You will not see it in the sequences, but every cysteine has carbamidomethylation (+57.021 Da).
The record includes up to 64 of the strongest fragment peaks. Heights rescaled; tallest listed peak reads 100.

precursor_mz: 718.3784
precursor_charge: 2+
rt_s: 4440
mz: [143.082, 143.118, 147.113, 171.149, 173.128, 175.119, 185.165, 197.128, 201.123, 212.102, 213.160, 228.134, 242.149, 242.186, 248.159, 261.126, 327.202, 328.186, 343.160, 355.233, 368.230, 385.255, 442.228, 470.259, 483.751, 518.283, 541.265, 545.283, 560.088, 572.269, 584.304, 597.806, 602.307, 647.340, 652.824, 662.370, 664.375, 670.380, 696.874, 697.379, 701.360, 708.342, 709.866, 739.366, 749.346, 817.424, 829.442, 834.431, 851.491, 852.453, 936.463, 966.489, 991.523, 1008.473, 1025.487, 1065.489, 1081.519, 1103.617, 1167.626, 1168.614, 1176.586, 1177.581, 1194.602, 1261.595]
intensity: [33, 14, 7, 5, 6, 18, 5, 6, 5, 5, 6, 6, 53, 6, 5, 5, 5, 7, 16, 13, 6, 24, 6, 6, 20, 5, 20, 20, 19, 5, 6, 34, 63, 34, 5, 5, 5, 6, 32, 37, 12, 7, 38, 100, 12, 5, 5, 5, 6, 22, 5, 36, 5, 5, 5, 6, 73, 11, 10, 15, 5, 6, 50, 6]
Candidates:
1. [+43.0058]-VVLDNIHGCPLR (secure)
Formula: C61H102N20O18S; Mass error: +1.4 ppm; Intensity explained: 74%; Cleavages seen: 10 of 11; Organism: Homo sapiens; Observed mass: 1434.742 Da; Order not fixed by the main ion series: P10-L11
Explained peaks:
  175.119 y_1 +R
  385.255 y_3 +PL
  545.283 y_4 +C
  602.307 y_5 +G
  739.366 y_6 +H
  852.453 y_7 +I
  966.489 y_8 +N
  483.751 y_8^2+
  1081.519 y_9 +D
  541.265 y_9^2+
  1194.602 y_10 +L
  597.806 y_10^2+
  647.340 y_11^2+ +V
  143.082 b_1 +[+43.0058]-V
  242.149 b_2 +V
  355.233 b_3 +L
  470.259 b_4 +D
  584.304 b_5 +N
  697.379 b_6 +I
  368.230 y_3-NH3
  1176.586 y_10-H2O
  1177.581 y_10-NH3
  817.424 b_7-NH3
  709.866 prec-NH3^2+
  185.165 internal VL-CO
  213.160 internal VL
  228.134 internal NI
  328.186 internal VLD
  343.160 internal LDN
  442.228 internal VLDN

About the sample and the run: Sample species: Homo sapiens. Sample conditions: strain: NB4; material: cells; medium: RPMI-1640; method: label-free nanoLC-MS/MS, Q Exactive, Top10 HCD. The digestion used trypsin. Peptides were fragmented with HCD.